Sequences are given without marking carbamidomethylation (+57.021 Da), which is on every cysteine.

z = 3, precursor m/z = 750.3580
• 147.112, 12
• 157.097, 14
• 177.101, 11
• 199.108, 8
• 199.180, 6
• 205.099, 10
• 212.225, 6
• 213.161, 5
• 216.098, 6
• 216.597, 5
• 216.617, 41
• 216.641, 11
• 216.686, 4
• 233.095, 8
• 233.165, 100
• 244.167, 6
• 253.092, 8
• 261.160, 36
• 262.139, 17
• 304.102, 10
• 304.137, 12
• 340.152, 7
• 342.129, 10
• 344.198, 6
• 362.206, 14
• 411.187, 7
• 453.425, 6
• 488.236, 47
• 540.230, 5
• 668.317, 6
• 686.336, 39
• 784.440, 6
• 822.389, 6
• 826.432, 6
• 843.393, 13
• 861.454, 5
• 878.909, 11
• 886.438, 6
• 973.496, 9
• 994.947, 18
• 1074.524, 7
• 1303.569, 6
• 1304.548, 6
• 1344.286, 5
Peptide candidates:
1. FITMALNSCHTSSLPTPEDK (99%)
Modified residues: only the fixed ones; Monoisotopic mass: 2248.0504 Da; Intensity explained: 66%; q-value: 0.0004; Termini: one end was not made by the enzyme; Residues whose order the peaks leave open: F1-I2, L6-H10, S13-L14, P15-T16, P17-E18
Peak assignments:
• 147.112, 12 y1
• 157.097, 14 n/a
• 177.101, 11 n/a
• 199.108, 8 internal-PT
• 199.180, 6 n/a
• 205.099, 10 internal-TM-CO
• 212.225, 6 n/a
• 213.161, 5 n/a
• 216.098, 6 n/a
• 216.597, 5 n/a
• 216.617, 41 n/a
• 216.641, 11 n/a
• 216.686, 4 n/a
• 233.095, 8 internal-TM
• 233.165, 100 a2
• 244.167, 6 n/a
• 253.092, 8 n/a
• 261.160, 36 b2
• 262.139, 17 y2
• 304.102, 10 n/a
• 304.137, 12 n/a
• 340.152, 7 n/a
• 342.129, 10 internal-PED
• 344.198, 6 b3-H2O
• 362.206, 14 b3
• 411.187, 7 n/a
• 453.425, 6 n/a
• 488.236, 47 y4
• 540.230, 5 internal-PTPED
• 668.317, 6 y6-H2O
• 686.336, 39 y6
• 784.440, 6 n/a
• 822.389, 6 b15-NH3 2+
• 826.432, 6 n/a
• 843.393, 13 y15 2+
• 861.454, 5 n/a
• 878.909, 11 y16 2+
• 886.438, 6 y8
• 973.496, 9 y9
• 994.947, 18 y18 2+
• 1074.524, 7 y10
• 1303.569, 6 n/a
• 1304.548, 6 n/a
• 1344.286, 5 n/a

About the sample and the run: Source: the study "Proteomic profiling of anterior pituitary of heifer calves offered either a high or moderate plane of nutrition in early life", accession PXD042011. The sample originates from Bos taurus. Experimental condition: material: anterior pituitary; treatment: high plane of nutrition; time: 21 weeks of age. Proteins were digested with trypsin. Spectra from Q Exactive HF, fragmentation method HCD.